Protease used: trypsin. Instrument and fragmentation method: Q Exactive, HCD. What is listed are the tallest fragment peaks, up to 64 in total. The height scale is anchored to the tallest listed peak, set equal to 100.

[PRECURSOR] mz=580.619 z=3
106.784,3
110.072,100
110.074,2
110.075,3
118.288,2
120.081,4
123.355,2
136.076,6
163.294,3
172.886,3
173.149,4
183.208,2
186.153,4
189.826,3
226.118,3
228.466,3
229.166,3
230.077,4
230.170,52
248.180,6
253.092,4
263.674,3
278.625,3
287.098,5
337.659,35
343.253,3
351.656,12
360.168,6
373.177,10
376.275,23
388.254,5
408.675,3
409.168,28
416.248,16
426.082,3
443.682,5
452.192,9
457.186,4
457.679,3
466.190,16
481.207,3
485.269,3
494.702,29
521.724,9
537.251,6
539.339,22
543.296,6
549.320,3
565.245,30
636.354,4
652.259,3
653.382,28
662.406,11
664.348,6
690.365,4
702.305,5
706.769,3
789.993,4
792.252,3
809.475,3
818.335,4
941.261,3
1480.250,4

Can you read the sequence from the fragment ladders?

The precursor at m/z 580.619, charge 3+, has a neutral mass of 1738.835 Da.

The y-ion series, read from the C-terminus, with a start of 19.018 (water plus a proton):
y1 376.275: +357.257 = K(+229.16)
y2 539.339: +163.064 = Y
y3 653.382: +114.043 = N
y? 809.475: +156.093 = perhaps R, or G + V (order unknown)
From the end of the y ladder to the whole peptide (MH+): 930.37 = residues left unassigned

With a proton (1.007) as the starting point, the b ladder from the N-terminus reads:
b1 416.248: +415.241 = W with the terminal +229.16
b2 565.245: +148.997 = C(+45.99)
b3 702.305: +137.060 = H

The complement of y 809.475 lies 229.07 from b 702.305: perhaps D + N (order unknown)

These steps get as far as (+229.16)-WC(+45.99)H(229.07 Da)(156.093 Da)NYK(+229.16), leaving the gaps open.

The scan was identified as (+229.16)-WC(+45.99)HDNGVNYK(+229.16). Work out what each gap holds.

The gap of 229.07 is DN, calculated 229.070.
The gap of 156.093 is GV, calculated 156.090.
Calculated mass 1738.833 Da; observed 1738.835 Da.

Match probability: 0.99
Explained peaks: 110.072 -> imm. H; 136.076 -> imm. Y; 230.077 -> internal-DN; 230.170 -> intact tag; 253.092 -> internal-HD; 287.098 -> internal-DNG; 351.656 -> b3^2+; 376.275 -> y1; 388.254 -> a1; 409.168 -> b4^2+; 416.248 -> b1; 457.186 -> b5-18^2+; 457.679 -> b5-17^2+; 466.190 -> b5^2+; 494.702 -> b6^2+; 537.251 -> a2; 539.339 -> y2; 565.245 -> b2; 636.354 -> y3-17; 653.382 -> y3; 702.305 -> b3; 809.475 -> y5